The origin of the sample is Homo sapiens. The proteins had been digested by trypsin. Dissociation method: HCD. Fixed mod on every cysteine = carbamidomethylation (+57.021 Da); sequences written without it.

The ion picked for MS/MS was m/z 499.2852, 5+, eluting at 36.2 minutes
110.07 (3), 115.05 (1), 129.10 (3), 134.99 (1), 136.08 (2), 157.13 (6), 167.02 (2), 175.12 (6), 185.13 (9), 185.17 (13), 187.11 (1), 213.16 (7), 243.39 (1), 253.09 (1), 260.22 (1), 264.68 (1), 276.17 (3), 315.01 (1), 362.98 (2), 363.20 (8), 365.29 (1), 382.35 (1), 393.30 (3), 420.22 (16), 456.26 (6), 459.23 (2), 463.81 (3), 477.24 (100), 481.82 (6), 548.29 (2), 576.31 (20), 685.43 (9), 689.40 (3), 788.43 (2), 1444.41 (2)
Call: ALRDAKLDKSQIHDIVLVGGSTR 0.90
Chemical formula: C107H186N34O34
Precursor mass error: +1.0 ppm
Share of listed intensity explained: 82%
Bond coverage: 9 of 22
Organism: Homo sapiens
Order taken from the database: A1-L2, R3-D4, A5-V16
Interpreted peaks:
mz,ion
175.12,y(1)
276.17,y(2)
363.20,y(3)
420.22,y(4)
477.24,y(5)
576.31,y(6)
689.40,y(7)
185.13,b(2)
456.26,b(4)
459.23,y(5)-H2O
157.13,a(2)
115.05,int(GG)
185.17,int(IV-CO)
213.16,int(IV)
253.09,int(HD)
110.07,immonium H